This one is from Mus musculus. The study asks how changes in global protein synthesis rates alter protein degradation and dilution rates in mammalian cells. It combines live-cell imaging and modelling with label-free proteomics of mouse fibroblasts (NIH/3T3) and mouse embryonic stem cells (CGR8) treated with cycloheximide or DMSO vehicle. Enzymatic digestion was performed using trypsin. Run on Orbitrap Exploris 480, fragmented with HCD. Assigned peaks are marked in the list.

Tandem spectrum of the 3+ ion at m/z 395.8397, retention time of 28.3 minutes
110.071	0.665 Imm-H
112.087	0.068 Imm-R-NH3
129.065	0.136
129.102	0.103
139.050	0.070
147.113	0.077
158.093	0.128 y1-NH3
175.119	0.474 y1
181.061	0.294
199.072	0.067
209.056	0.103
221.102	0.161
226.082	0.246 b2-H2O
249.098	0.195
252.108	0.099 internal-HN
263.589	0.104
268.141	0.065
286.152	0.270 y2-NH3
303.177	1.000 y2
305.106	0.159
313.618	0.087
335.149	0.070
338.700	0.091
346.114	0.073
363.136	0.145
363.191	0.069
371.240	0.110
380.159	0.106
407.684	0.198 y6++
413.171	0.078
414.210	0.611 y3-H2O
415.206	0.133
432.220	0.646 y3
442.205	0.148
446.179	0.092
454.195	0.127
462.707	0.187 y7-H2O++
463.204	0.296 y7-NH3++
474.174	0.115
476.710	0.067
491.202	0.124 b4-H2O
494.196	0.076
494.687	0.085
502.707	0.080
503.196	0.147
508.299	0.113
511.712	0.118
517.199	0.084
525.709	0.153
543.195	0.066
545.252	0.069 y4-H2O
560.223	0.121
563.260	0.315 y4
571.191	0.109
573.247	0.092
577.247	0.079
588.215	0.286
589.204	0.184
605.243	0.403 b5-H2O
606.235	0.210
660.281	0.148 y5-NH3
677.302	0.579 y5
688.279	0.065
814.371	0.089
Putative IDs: {"ENQHNMEQR": "secure, 99%"}
Mods: none; Elemental formula: C45H72N18O18S; Precursor error: -1.7 ppm; Bonds covered: 6 of 8; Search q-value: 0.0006; Source protein: Caveolae-associated protein 2 (Cavin2, Q63918); Residues: 74-82; Precursor neutral mass: 1184.497 Da